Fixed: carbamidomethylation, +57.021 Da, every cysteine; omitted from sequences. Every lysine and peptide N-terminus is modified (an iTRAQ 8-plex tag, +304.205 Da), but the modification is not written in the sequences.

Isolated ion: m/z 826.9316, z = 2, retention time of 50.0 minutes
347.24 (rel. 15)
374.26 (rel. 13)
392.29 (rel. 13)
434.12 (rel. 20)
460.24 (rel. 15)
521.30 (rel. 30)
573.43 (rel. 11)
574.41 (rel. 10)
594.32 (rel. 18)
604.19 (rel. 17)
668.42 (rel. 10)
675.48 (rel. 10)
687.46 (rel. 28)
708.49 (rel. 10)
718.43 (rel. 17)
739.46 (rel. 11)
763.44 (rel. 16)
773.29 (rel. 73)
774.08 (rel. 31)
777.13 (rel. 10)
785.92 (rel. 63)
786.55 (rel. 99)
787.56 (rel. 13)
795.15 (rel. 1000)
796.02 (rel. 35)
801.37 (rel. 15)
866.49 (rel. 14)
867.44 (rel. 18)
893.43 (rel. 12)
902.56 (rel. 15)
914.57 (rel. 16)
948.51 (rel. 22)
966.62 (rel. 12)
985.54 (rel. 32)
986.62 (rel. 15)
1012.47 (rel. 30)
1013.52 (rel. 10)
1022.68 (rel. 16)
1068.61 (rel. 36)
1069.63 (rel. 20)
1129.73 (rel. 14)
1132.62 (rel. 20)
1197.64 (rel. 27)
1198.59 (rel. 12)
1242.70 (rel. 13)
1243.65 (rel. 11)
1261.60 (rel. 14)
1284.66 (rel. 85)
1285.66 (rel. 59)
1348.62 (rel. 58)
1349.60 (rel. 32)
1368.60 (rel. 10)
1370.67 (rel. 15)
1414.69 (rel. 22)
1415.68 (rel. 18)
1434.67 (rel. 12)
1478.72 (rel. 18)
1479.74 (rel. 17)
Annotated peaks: b2+ (521.30), y6+ (687.46), y7+ (786.55), y7+ iso1 (787.56), b6-H2O+ (948.51), y9+ (985.54), y9+ iso1 (986.62), y10+ (1132.62)
Proposed sequence: SEM(ox)AQVNLLGDR
Match confidence: fairly high, 90%
Elemental formula: C61[13C]7H117N20[15N]O24S; Backbone bonds with an ion: 4 of 11; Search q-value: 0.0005; Protein match: Peptide-N(4)-(N-acetyl-beta-glucosaminyl)asparagine amidase (Ngly1, Q5XI55); Protein positions: 584-595

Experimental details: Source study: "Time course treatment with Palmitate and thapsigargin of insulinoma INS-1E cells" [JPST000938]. The sample comes from Rattus rattus. Sample details: material: INS-1E insulinoma cells; strain: INS-1E. Digest: trypsin. Instrument: LTQ Orbitrap Velos (fragmentation by CID). MS2 resolution: low (0.5 m/z tolerance).